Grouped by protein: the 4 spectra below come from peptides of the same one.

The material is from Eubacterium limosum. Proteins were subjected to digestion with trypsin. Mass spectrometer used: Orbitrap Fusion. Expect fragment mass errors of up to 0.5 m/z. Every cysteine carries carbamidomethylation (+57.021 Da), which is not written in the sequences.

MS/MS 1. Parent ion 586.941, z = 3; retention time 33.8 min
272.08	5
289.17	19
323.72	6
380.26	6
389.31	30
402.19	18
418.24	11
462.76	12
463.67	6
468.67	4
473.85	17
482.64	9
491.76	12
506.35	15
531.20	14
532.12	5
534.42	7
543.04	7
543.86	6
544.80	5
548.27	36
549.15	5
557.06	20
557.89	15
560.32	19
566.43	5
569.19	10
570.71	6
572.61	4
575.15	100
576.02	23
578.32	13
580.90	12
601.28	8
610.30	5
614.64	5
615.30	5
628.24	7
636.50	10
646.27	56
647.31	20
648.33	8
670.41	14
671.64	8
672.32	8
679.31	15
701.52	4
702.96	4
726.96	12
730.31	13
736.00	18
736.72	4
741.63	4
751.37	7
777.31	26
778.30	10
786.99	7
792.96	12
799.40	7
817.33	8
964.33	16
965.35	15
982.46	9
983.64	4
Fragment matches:
272.08 y2-NH3
289.17 y2
323.72 y5²⁺
389.31 y6²⁺
402.19 y3
418.24 b7²⁺
462.76 y7²⁺
482.64 b8-H2O²⁺
491.76 b8²⁺
506.35 y8²⁺
531.20 y4
532.12 y4+i
548.27 b9-H2O²⁺
570.71 y9²⁺
580.90 p-H2O³⁺
601.28 b5-H2O
614.64 b10²⁺
628.24 y5-H2O
646.27 y5
647.31 y5+i
670.41 b11-H2O²⁺
679.31 b11²⁺
726.96 b12-H2O²⁺
730.31 b6-H2O
736.00 b12²⁺
777.31 y6
778.30 y6+i
792.96 b13²⁺
817.33 b7-H2O
982.46 b8
983.64 b8+i
Potential peptides:
1. EFKDVESFMDELNR (secure, 99%)

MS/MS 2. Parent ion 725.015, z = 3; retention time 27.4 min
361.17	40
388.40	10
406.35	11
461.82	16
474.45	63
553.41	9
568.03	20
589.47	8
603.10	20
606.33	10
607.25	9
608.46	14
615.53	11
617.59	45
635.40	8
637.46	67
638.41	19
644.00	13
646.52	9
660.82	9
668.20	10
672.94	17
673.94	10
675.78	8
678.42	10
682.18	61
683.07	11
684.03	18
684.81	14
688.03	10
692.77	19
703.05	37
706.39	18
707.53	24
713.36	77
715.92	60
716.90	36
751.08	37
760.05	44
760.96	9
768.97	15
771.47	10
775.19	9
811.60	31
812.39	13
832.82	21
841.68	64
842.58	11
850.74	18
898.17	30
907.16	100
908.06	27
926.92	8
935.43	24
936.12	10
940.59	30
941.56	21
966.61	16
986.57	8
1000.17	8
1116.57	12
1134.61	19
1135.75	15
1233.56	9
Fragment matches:
361.17 y3
388.40 b3-H2O
406.35 b3
474.45 y4
568.03 b9²⁺
615.53 b5-H2O
617.59 b10²⁺
637.46 y5
638.41 y5+i
682.18 b11²⁺
706.39 y12²⁺ or y6-H2O
707.53 y6-NH3
760.05 b13-H2O²⁺
768.97 b13²⁺
811.60 y7
841.68 b14-H2O²⁺
850.74 b14²⁺
898.17 b15-H2O²⁺
907.16 b15²⁺
935.43 b16²⁺
940.59 y8
941.56 y8+i
1000.17 b17²⁺
1134.61 b9
1135.75 b9+i
1233.56 b10
Potential peptides:
1. ELYQVEDKEVESSYIGER (secure, 99%)

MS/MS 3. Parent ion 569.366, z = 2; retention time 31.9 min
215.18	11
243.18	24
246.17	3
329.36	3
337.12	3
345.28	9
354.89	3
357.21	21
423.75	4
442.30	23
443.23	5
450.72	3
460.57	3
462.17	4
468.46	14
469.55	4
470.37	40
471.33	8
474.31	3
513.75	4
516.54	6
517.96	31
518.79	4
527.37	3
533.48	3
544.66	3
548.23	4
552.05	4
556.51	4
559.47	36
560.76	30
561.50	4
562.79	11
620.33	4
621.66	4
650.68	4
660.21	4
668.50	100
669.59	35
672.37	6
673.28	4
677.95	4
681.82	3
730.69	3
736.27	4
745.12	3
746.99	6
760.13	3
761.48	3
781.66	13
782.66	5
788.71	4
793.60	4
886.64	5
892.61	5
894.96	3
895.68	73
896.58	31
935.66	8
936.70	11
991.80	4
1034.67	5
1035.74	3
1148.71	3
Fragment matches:
215.18 a2
243.18 b2
246.17 y2
329.36 a3
345.28 y3
357.21 b3
442.30 a4
470.37 b4
471.33 b4+i
560.76 p-H2O²⁺
668.50 y6
669.59 y6+i
781.66 y7
782.66 y7+i
793.60 b7
892.61 b8
895.68 y8
896.58 y8+i
991.80 b9
Potential peptides:
1. IENIPLIVVK (secure, 99%)

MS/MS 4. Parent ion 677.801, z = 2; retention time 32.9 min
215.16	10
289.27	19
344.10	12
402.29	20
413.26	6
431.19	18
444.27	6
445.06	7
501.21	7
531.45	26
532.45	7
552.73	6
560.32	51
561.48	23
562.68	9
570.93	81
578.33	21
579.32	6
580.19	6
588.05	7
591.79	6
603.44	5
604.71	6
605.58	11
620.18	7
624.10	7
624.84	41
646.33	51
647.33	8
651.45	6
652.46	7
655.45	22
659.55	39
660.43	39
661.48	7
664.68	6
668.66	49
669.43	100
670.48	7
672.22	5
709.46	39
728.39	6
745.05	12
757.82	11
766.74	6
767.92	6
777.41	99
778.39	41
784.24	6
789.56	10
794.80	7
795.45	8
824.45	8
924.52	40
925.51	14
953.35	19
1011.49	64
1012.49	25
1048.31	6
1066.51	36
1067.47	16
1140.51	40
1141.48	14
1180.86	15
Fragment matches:
215.16 b2
289.27 y2
344.10 b3
402.29 y3
413.26 b4-H2O
431.19 b4
531.45 y4
532.45 y4+i
560.32 b5-H2O
561.48 b5-H2O+i
570.93 y9²⁺
578.33 b5
579.32 b5+i
646.33 y5
647.33 y5+i
668.66 p-H2O²⁺
709.46 b6
777.41 y6
778.39 y6+i
824.45 b7
924.52 y7
925.51 y7+i
953.35 b8
1011.49 y8
1012.49 y8+i
1066.51 b9
1067.47 b9+i
1140.51 y9
1141.48 y9+i
Potential peptides:
1. DVESFMDELNR (secure, 99%)

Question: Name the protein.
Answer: Transcriptional repressor NrdR (nrdR, A0A0U3FXB8).

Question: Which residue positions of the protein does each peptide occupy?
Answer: IENIPLIVVK (44-53), ELYQVEDKEVESSYIGER (94-111), EFKDVESFMDELNR (133-146), DVESFMDELNR (136-146).

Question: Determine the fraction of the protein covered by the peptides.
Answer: 42 of 151 residues covered (28%).